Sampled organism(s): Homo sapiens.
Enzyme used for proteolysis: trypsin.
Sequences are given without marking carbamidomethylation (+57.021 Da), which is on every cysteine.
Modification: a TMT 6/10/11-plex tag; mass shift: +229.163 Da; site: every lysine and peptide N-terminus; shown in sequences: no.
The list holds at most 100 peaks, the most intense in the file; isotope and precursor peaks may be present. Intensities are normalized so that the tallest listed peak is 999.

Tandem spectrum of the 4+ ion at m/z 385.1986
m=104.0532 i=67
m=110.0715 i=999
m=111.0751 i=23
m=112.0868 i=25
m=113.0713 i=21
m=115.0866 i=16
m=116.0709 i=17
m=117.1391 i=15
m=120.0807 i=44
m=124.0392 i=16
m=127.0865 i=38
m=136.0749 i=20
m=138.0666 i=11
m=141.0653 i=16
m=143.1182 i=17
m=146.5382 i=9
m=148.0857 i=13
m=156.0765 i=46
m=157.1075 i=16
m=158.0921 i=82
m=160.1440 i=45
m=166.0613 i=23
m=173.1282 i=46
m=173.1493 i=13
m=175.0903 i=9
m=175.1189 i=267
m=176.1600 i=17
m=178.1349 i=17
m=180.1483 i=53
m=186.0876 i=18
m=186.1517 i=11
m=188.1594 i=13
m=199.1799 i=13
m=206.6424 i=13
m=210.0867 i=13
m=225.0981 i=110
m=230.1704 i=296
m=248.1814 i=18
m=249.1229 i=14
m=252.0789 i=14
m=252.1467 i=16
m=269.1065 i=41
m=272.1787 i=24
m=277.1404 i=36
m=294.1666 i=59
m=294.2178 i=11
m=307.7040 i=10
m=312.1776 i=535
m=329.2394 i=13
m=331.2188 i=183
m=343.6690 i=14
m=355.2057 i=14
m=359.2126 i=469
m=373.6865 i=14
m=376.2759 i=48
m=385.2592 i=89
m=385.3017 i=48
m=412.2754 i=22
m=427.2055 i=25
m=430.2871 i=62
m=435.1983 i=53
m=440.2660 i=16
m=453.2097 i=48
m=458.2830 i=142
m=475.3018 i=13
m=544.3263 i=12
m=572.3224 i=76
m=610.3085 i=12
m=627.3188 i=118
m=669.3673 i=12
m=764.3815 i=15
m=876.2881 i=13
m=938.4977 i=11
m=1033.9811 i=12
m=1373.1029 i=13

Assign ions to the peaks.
{"104.0532": "immonium M", "110.0715": "immonium H", "111.0751": "immonium H isotope", "112.0868": "immonium R-NH3", "157.1075": "y1-H2O", "158.0921": "y1-NH3", "175.1189": "y1", "186.0876": "internal-NA", "225.0981": "internal-HS", "230.1704": "tag ion", "269.1065": "internal-MH", "294.1666": "y2-H2O", "312.1776": "y2", "331.2188": "a1", "359.2126": "b1", "373.6865": "y6-H2O 2+", "427.2055": "y3", "430.2871": "a2", "440.2660": "b2-H2O", "453.2097": "internal-HSLD", "458.2830": "b2", "544.3263": "a3", "572.3224": "b3", "627.3188": "y5", "764.3815": "y6"}

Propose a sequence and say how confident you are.
EVNAMHSLDHR (high)

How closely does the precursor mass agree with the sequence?
The m/z calculates to 385.1990, so the error is -1.1 ppm.

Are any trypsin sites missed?
Zero.

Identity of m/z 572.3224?
m/z 572.3224 corresponds to b3, i.e. the first 3 residues (EVN), charge 1+.